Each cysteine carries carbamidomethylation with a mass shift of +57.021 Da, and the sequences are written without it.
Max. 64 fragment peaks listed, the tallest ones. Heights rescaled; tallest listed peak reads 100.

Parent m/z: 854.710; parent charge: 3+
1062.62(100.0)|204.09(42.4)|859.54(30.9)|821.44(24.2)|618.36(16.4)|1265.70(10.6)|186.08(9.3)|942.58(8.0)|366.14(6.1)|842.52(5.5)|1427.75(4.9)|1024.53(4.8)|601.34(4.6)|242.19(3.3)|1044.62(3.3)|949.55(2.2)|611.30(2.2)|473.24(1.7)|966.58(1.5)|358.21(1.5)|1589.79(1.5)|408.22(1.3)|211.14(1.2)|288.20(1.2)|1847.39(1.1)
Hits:
#1 LKPLFN[+1702.5813]K: probable
PTMs: an N-glycan of composition HexNAc2Hex8 on N6; Matched intensity: 81%; Organism: Homo sapiens
Fragment matches:
1062.62(100.0) (Y1)|204.09(42.4) (HexNAc oxonium)|859.54(30.9) (Y0)|821.44(24.2) (none)|618.36(16.4) (y5)|1265.70(10.6) (Y2)|186.08(9.3) (HexNAc-H2O oxonium)|942.58(8.0) (none)|366.14(6.1) (HexHexNAc oxonium)|842.52(5.5) (none)|1427.75(4.9) (Y3)|1024.53(4.8) (none)|601.34(4.6) (y5-NH3)|242.19(3.3) (b2)|1044.62(3.3) (none)|949.55(2.2) (none)|611.30(2.2) (none)|473.24(1.7) (none)|966.58(1.5) (none)|358.21(1.5) (internal-PLF)|1589.79(1.5) (Y4)|408.22(1.3) (y3)|211.14(1.2) (internal-PL)|288.20(1.2) (none)|1847.39(1.1) (none)

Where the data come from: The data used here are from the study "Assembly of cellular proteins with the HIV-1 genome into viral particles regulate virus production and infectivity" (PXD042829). This one is from Homo sapiens. Sample details: strain: SupT1; material: whole-cell lysate; dataset: whole-cell proteome. The peptides result from digestion with trypsin. Instrument for these spectra: Q Exactive. Fragment peaks have been charge-reduced to 1+ wherever their charge could be determined.